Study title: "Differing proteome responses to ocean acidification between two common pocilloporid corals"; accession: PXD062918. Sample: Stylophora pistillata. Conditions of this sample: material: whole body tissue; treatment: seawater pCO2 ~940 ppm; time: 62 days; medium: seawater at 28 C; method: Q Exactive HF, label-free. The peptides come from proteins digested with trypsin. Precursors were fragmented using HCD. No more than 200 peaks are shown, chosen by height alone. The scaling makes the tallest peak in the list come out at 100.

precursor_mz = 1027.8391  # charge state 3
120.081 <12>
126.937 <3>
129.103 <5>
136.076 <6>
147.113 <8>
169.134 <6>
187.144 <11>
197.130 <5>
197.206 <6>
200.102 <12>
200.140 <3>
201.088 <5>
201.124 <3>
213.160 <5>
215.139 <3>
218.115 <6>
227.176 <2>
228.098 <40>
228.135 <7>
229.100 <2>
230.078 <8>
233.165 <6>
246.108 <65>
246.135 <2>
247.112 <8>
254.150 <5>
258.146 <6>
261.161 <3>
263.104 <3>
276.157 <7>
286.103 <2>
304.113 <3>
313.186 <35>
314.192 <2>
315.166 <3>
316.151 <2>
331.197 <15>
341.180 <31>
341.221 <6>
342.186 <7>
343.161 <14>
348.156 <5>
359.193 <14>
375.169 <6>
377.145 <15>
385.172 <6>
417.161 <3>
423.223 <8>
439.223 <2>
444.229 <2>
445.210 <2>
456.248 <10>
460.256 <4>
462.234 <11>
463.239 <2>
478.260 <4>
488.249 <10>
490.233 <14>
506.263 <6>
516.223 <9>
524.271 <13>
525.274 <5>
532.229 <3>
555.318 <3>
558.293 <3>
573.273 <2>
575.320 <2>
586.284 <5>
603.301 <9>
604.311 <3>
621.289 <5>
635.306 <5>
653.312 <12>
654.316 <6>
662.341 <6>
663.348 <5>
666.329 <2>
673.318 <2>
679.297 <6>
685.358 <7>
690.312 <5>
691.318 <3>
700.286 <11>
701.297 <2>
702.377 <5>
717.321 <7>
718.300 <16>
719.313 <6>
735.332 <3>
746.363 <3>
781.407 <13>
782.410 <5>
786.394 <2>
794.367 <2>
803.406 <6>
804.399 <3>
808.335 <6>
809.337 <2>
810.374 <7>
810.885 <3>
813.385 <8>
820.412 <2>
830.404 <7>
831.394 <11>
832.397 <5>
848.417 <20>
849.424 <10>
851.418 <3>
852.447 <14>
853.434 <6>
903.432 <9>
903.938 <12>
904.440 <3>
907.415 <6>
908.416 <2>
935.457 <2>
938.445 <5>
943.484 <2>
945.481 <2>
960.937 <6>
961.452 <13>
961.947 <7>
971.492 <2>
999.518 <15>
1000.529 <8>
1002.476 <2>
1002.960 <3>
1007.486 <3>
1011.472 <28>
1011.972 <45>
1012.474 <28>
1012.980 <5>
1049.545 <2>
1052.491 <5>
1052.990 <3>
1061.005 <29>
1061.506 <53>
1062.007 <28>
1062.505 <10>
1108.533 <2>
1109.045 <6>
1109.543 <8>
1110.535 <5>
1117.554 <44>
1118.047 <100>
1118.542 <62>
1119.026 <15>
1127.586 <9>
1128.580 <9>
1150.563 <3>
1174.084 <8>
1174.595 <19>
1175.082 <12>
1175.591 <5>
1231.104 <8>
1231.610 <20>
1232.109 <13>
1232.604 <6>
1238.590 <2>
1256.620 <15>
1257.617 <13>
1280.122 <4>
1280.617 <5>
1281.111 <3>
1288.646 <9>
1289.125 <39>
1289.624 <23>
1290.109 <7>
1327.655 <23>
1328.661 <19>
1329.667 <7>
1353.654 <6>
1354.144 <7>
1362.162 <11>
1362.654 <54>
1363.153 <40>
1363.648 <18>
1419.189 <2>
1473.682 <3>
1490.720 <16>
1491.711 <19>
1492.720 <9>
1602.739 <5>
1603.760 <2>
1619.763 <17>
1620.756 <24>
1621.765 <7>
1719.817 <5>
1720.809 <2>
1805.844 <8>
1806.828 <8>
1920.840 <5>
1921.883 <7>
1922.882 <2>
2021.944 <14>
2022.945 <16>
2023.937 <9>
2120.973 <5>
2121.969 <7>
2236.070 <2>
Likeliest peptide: SGTIFDNILVTDSVEYAEQFAKETFEK, firm, 99%
Mods: none; Precursor mass error: +2.9 ppm; Backbone bonds with an ion: 23 of 26; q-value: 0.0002; Precursor neutral mass: 3080.495 Da; Order not shown by the fragments: S1-T3, S13-V14
Interpreted peaks:
immonium F	120.081
y_1-H2O	129.103
immonium Y	136.076
y_1	147.113
internal-TI-CO	187.144
internal-TI-H2O	197.130
internal-AK	200.140
internal-AE	201.088
internal-VT	201.124
internal-LV	213.160
internal-TI	215.139
a_3	218.115
internal-IL	227.176
b_3-H2O	228.098
internal-NI	228.135
b_3-H2O iso1	229.100
internal-DN	230.078
internal-IF-CO	233.165
b_3	246.108
b_3 iso1	247.112
y_2-H2O	258.146
internal-IF	261.161
internal-FD	263.104
y_2	276.157
internal-TDS-H2O	286.103
internal-TDS	304.113
internal-VTD	316.151
a_4	331.197
b_4-H2O	341.180
internal-NIL	341.221
b_4-H2O iso1	342.186
internal-DNI	343.161
b_4	359.193
internal-FDN	377.145
y_3	423.223
internal-DNIL	456.248
b_5-H2O	488.249
internal-IFDN	490.233
b_5	506.263
y_4	524.271
y_4 iso1	525.274
b_6	621.289
y_5-H2O	635.306
y_5	653.312
y_5 iso1	654.316
b_7-H2O	717.321
b_7-NH3	718.300
b_7	735.332
y_6	781.407
y_6 iso1	782.410
y_13^2+	810.374
b_8-H2O	830.404
b_8-NH3	831.394
b_8-NH3 iso1	832.397
b_8	848.417
b_8 iso1	849.424
y_14-NH3^2+	851.418
y_7	852.447
y_15^2+	903.432
y_15^2+ iso1	903.938
y_15^2+ iso2	904.440
b_9-H2O	943.484
y_16^2+	960.937
y_8	999.518
y_8 iso1	1000.529
y_17-H2O^2+	1002.476
y_17-NH3^2+	1002.960
y_17^2+	1011.472
y_17^2+ iso1	1011.972
y_17^2+ iso2	1012.474
y_17^2+ iso3	1012.980
y_18-NH3^2+	1052.491
y_18-NH3^2+ iso1	1052.990
y_18^2+	1061.005
y_18^2+ iso1	1061.506
y_18^2+ iso2	1062.007
y_18^2+ iso3	1062.505
y_19-H2O^2+	1108.533
y_19-NH3^2+	1109.045
y_19-NH3^2+ iso1	1109.543
y_19^2+	1117.554
y_19^2+ iso1	1118.047
y_19^2+ iso2	1118.542
y_9	1127.586
y_9 iso1	1128.580
y_20^2+	1174.084
y_20^2+ iso1	1174.595
y_21^2+	1231.104
y_21^2+ iso1	1231.610
y_21^2+ iso2	1232.109
y_21^2+ iso3	1232.604
y_10-H2O	1238.590
y_10	1256.620
y_10 iso1	1257.617
y_22-NH3^2+	1280.122
y_22-NH3^2+ iso1	1280.617
y_22-NH3^2+ iso2	1281.111
y_22^2+	1288.646
y_11	1327.655
y_11 iso1	1328.661
y_11 iso2	1329.667
y_23-NH3^2+	1353.654
y_23-NH3^2+ iso1	1354.144
y_23^2+	1362.162
y_12-NH3	1473.682
y_12	1490.720
y_12 iso1	1491.711
y_12 iso2	1492.720
y_13-NH3	1602.739
y_13	1619.763
y_13 iso1	1620.756
y_13 iso2	1621.765
y_15	1805.844
y_17	2021.944
y_17 iso1	2022.945
y_17 iso2	2023.937
y_18	2120.973
y_18 iso1	2121.969